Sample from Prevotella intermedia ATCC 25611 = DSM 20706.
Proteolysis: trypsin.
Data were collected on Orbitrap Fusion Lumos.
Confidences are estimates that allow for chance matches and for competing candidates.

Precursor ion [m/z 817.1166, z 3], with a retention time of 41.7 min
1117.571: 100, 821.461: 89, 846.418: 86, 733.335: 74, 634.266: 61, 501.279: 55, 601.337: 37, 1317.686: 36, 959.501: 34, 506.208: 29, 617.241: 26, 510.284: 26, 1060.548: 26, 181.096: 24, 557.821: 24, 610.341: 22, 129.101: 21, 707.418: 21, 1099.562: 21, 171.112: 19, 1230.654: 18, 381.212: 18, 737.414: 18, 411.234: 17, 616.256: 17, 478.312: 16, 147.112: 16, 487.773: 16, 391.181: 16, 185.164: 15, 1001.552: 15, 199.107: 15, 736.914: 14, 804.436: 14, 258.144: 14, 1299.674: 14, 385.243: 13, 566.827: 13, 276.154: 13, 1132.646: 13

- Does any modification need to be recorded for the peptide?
  No, none to report.

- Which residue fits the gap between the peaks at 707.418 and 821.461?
  Gap 114.043: asparagine (N), residue mass 114.043.

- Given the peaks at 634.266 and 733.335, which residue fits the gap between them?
  The step is 99.069; valine (V) has residue mass 99.068 and matches it.

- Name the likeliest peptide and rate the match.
  KVHLSAANPTLSLGTILVQDDEK (confidence 99%)

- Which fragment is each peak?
  y(1) = 147.112, y(2) = 276.154, y(3) = 391.181, y(4) = 506.208, y(5) = 634.266, y(6) = 733.335, y(7) = 846.418, y(8) = 959.501, y(9) = 1060.548, y(10) = 1117.571, y(11) = 1230.654, y(12) = 1317.686, b(4) = 478.312, b(7) = 707.418, b(8) = 821.461, b(8)²⁺ = 411.234, b(10)²⁺ = 510.284, b(11) = 1132.646, b(11)²⁺ = 566.827, b(12)²⁺ = 610.341, y(1)-H2O = 129.101, y(2)-H2O = 258.144, y(5)-H2O = 616.256, y(5)-NH3 = 617.241, y(10)-H2O = 1099.562, y(12)-H2O = 1299.674, b(8)-NH3 = 804.436, b(10)-H2O = 1001.552, b(10)-H2O²⁺ = 501.279, b(11)-H2O²⁺ = 557.821, b(12)-H2O²⁺ = 601.337, b(15)-H2O²⁺ = 736.914, internal LG = 171.112, internal PT-H2O = 181.096, internal PT = 199.107, internal LGTI = 385.243, b(15)-H2O²⁺ M+1 = 737.414